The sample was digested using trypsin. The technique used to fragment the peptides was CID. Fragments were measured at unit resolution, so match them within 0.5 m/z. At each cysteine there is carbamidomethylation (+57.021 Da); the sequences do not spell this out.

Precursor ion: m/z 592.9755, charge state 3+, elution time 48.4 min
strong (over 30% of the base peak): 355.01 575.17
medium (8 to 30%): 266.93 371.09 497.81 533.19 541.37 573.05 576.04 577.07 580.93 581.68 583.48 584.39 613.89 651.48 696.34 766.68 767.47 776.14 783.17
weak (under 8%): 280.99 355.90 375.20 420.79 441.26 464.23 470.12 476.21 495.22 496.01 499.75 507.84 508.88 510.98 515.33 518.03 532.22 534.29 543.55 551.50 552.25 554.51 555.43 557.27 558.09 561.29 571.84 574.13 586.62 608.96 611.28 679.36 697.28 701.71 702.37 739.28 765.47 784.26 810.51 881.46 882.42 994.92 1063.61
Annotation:
mz,ion
375.20,y3 +NNK
476.21,y4 +T
533.19,y5 +G
266.93,y5^2
696.34,y6 +Y
783.17,y7 +S
776.14,y15^2
470.12,b4
739.28,b7 +PTA
810.51,b8 +A
881.46,b9 +A
441.26,b9^2
497.81,b10^2 +L
541.37,b11^2 +S
651.48,b13^2 +YG
613.89,b12-18^2
534.29,y5 isotope
697.28,y6 isotope
784.26,y7 isotope
882.42,b9 isotope
Peptide call: IINEPTAAALSYGTNNK (confident)
Modifications: none; Precursor mass error: -0.4 ppm; Backbone bonds with an ion: 10 of 16; Precursor neutral mass: 1775.905 Da